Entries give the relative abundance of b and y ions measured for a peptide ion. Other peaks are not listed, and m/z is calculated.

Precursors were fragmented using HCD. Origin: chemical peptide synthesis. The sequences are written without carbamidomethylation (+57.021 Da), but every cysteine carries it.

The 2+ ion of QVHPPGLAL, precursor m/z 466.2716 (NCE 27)
132.102	95	y1
203.139	74	y2
228.134	2	b2
308.664	2	b6²⁺
365.193	26	b3
400.724	9	b8²⁺
470.297	3	y5
567.350	21	y6
616.320	24	b6
704.409	7	y7
729.404	100	b7
800.441	69	b8

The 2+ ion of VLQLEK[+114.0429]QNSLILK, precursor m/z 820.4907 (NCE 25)
147.113	35	y1
213.160	32	b2
260.197	84	y2
341.218	64	b3
373.281	37	y3
454.302	22	b4
486.365	14	y4
634.354	17	b10²⁺
650.385	21	y10²⁺
687.440	36	y6
714.414	82	y11²⁺
770.956	44	y12²⁺
815.499	49	y7
825.483	21	b6
1057.636	70	y8
1186.679	85	y9
1299.763	100	y10
1380.785	43	b11
1427.822	18	y11
1493.869	18	b12

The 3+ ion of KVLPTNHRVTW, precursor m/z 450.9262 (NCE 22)
205.097	17	y1
306.145	8	y2
349.690	8	y5²⁺
505.762	75	y8²⁺
523.317	8	b9²⁺
561.314	17	y4
562.304	100	y9²⁺
573.841	33	b10²⁺
611.838	92	y10²⁺
698.373	17	y5

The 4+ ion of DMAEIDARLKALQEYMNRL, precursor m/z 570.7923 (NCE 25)
132.102	2	y1
247.075	8	b2
318.112	2	b3
533.286	2	y4
535.968	7	y13³⁺
574.310	1	y14³⁺
612.005	5	y15³⁺
655.019	17	y16³⁺
678.698	100	y17³⁺
722.378	1	y18³⁺